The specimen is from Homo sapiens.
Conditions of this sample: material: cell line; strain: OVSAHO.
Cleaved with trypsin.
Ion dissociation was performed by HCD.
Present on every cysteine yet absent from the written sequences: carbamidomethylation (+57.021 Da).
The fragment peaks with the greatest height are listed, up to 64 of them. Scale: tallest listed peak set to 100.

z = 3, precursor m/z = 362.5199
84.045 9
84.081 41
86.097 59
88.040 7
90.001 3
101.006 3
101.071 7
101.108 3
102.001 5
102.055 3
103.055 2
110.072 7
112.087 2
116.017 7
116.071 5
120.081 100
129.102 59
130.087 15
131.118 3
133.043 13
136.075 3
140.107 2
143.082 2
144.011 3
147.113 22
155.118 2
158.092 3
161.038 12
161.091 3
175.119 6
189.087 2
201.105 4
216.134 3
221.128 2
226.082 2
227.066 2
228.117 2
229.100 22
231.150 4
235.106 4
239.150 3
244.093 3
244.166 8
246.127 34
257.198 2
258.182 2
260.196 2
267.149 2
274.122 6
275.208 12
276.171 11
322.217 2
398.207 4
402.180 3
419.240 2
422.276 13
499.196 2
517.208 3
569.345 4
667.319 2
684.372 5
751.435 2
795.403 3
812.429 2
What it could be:
#1 CIQDFFKK, probability 99%
Calculated mass: 1084.5376 Da; Mass error: +0.3 ppm; Protein match: Translation initiation factor eIF2 assembly protein (CDC123, O75794); Taxon: Homo sapiens; Precursor neutral mass: 1084.538 Da; Residues the ladder does not order: C1-I2
Peak assignments:
84.045 → Imm-Q-NH3
84.081 → Imm-K-NH3
86.097 → Imm-L/I
88.040 → Imm-D
101.071 → Imm-Q
101.108 → Imm-K
120.081 → Imm-F
129.102 → y1-H2O
130.087 → y1-NH3
133.043 → a1
147.113 → y1
244.093 → int(QD)
246.127 → a2
257.198 → y2-H2O
258.182 → y2-NH3
274.122 → b2
275.208 → y2
276.171 → int(FK)
398.207 → y6-NH3²⁺
402.180 → b3
422.276 → y3
499.196 → b4-H2O
517.208 → b4
569.345 → y4
684.372 → y5
795.403 → y6-NH3
812.429 → y6